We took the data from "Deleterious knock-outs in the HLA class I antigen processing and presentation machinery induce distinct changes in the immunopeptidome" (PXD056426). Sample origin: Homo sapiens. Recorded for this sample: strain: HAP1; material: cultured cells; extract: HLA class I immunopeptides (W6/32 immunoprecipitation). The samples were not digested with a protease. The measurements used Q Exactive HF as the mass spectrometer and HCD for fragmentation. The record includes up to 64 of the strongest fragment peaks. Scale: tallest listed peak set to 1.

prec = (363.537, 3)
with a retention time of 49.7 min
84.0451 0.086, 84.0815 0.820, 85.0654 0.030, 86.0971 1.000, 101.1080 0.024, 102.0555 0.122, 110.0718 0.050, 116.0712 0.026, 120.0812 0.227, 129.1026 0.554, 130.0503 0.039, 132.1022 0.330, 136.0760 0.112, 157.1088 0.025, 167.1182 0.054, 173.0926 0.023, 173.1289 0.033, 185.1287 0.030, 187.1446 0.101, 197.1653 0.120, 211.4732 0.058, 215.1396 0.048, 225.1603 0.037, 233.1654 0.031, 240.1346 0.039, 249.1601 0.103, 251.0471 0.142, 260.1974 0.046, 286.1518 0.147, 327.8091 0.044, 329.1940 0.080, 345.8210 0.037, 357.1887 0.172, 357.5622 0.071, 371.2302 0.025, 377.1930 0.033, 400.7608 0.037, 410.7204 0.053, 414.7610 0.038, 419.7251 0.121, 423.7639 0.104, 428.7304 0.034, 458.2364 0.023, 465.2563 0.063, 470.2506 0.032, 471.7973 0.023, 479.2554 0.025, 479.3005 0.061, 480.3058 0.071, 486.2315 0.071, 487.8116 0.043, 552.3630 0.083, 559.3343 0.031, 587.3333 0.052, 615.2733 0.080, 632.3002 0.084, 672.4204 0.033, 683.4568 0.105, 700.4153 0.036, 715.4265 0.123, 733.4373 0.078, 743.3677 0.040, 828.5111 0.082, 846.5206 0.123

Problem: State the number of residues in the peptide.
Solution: A total of 9 residues.

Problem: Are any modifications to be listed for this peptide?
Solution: Nope.

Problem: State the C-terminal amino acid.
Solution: Leucine or isoleucine, i.e. L/I.

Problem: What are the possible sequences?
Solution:
1) REAEEKLTL (high)

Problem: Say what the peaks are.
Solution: imm. L/I at 86.0971, imm. K-NH3 at 84.0815, y1 at 132.1022, b3 at 357.1887, b2 at 286.1518, imm. E at 102.0555, b7-H2O^2+ at 419.7251, imm. E-H2O at 84.0451, a3 at 329.1940, b5 at 615.2733, b4 at 486.2315, y2-H2O at 215.1396, b6 at 743.3677, b7^2+ at 428.7304, b8-H2O^2+ at 470.2506, b8^2+ at 479.2554, internal-EKL at 371.2302, imm. K at 101.1080, y8-NH3^2+ at 458.2364

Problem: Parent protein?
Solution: Pericentrin (PCNT, O95613), residues 761 to 769.

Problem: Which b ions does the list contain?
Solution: b2, b3, b4, b5, b6, b7 and b8.